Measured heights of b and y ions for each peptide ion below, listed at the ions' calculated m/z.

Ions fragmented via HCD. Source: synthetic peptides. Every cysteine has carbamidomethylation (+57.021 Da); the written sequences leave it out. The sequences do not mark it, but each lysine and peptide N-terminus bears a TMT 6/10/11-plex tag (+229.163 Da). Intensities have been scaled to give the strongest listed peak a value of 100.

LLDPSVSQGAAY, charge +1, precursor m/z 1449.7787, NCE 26
343.254 4 b1
456.338 7 b2
571.365 100 b3
596.267 2 y6
668.418 2 b4
755.450 8 b5
854.518 26 b6
879.421 18 y9
941.551 11 b7
994.448 2 y10
1069.609 14 b8
1107.532 2 y11
1126.631 8 b9
1197.668 22 b10
1268.705 24 b11

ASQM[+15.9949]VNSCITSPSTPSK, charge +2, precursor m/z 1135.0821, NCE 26
301.207 12 b1
376.276 20 y1
388.239 8 b2
463.308 2 y2
516.298 14 b3
560.361 100 y3
661.408 17 y4
663.333 10 b4
748.440 4 y5
762.402 11 b5
845.493 81 y6
876.445 9 b6
877.437 2 y14++
932.525 32 y7
963.477 6 b7
1033.573 33 y8
1123.507 10 b8
1146.657 10 y9
1236.591 13 b9
1306.687 11 y10
1337.639 12 b10
1393.719 10 y11
1424.671 17 b11
1507.762 15 y12
1606.831 5 y13
1608.756 3 b13
1709.804 7 b14
1968.957 1 y16

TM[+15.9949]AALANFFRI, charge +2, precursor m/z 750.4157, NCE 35
288.203 16 y2
331.218 100 b1
435.271 11 y3
478.253 16 b2
549.290 16 b3
582.340 11 y4
620.328 40 b4
684.868 18 b10++
733.412 36 b5
767.420 27 y6
804.449 18 b6
880.504 18 y7
918.492 24 b7
951.541 22 y8
1022.578 27 y9
1169.614 7 y10
1212.628 2 b9

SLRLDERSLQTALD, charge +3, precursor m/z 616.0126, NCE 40
134.045 17 y1
247.129 49 y2
293.697 27 b3++
317.202 13 b1
407.753 100 b5++
430.286 19 b2
472.274 13 b6++
650.383 35 b9++
714.412 24 b10++
764.936 40 b11++
800.454 11 b12++
814.498 26 b5
1032.532 18 y9

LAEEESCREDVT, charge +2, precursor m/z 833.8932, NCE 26
343.254 11 b1
414.291 6 b2
543.334 9 b3
602.795 6 b8++
667.316 6 b9++
672.377 6 b4
724.830 100 b10++
774.364 50 b11++
779.335 2 y6
801.419 14 b5
866.367 10 y7
888.451 5 b6
995.410 8 y8
1048.482 2 b7
1124.452 8 y9
1253.495 6 y10
1324.532 21 y11

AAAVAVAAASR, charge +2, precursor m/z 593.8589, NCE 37
175.119 74 y1
262.151 8 y2
301.207 52 b1
333.188 5 y3
372.244 38 b2
404.225 6 y4
443.282 52 b3
475.262 14 y5
542.350 49 b4
574.331 10 y6
613.387 100 b5
645.368 33 y7
712.456 54 b6
744.436 26 y8
783.493 41 b7
815.473 36 y9
854.530 27 b8
886.510 56 y10
925.567 11 b9

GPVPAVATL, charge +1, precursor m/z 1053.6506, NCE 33
233.150 2 y2
287.192 14 b1
384.244 9 b2
483.313 100 b3
571.345 13 y6
580.366 3 b4
651.403 42 b5
750.471 37 b6
767.466 1 y8
821.508 22 b7
922.556 9 b8

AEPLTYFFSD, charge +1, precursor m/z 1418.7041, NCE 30
301.207 24 b1
368.145 2 y3
430.250 100 b2
527.303 18 b3
640.387 39 b4
678.277 1 y5
741.434 47 b5
904.498 40 b6
989.461 6 y8
1051.566 39 b7
1118.504 1 y9
1198.635 16 b8
1285.667 6 b9